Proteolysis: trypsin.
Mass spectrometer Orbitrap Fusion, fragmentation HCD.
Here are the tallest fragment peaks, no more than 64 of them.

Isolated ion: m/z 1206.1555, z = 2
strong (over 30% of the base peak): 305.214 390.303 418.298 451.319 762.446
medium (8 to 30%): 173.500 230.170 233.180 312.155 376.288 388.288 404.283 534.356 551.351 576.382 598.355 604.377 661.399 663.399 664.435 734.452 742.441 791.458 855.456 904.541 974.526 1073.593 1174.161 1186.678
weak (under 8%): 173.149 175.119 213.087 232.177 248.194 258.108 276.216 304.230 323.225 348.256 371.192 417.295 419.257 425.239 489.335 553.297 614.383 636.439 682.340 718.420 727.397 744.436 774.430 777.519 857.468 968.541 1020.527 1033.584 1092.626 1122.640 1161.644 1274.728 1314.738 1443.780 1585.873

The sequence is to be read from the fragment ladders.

Neutral mass 2410.296 Da (precursor m/z 1206.1555, 2+).

y ladder as read from the C-terminus, with water plus a proton (19.018) as the base:
y1 451.319: +432.301 = K(+304.21)
y2 598.355: +147.036 = M(+15.99)
y3 727.397: +129.042 = E
y4 855.456: +128.059 = Q
y5 968.541: +113.085 = L/I
Delta mass, final y ion to intact peptide (MH+): 1442.76 = residues not identified by this step

Series: b; read from: N-terminus; start: a proton (1.007):
b1 418.298: +417.291 = L/I with the terminal +304.21
b2 604.377: +186.079 = W
b3 661.399: +57.022 = G
b4 762.446: +101.047 = T
b6 974.526: +212.080 = tentatively D + P, order unknown
b7 1073.593: +99.067 = V
b8 1186.678: +113.085 = L/I
b9 1314.738: +128.060 = Q
b10 1443.780: +129.042 = E

Reading, N- to C-terminus: [TMTpro]-LWGT<gap 212.080>VLQELQEM[Oxidation]K[TMTpro] (unresolved stretches are given as masses). L is written for L/I.

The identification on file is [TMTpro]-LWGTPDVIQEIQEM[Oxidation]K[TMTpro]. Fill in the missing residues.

212.080 = PD (calculated 212.080)
The peptide's calculated mass is 2410.306 Da.

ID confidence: secure, 99%
Marked peaks: y1 (451.319) | y2 (598.355) | y3 (727.397) | y4 (855.456) | y5 (968.541) | b1 (418.298) | b2 (604.377) | b3 (661.399) | b4 (762.446) | b6 (974.526) | b7 (1073.593) | b8 (1186.678) | b9 (1314.738) | b10 (1443.780) | y2-CH4SO (534.356) | y3-CH4SO (663.399) | y4-CH4SO (791.458) | y5-CH4SO (904.541) | y6-CH4SO (1033.584) | y7-CH4SO (1161.644) | y8-CH4SO (1274.728) | y11-CH4SO (1585.873) | b4-H2O (744.436) | a1 (390.303) | a2 (576.382) | a4 (734.452) | p-CH4SO 2+ (1174.161) | int PD (213.087) | int QE (258.108) | int PDV (312.155) | int IQE (371.192) | int PDVI (425.239) | int PDVIQ (553.297) | int PDVIQE (682.340) | intact tag (305.214)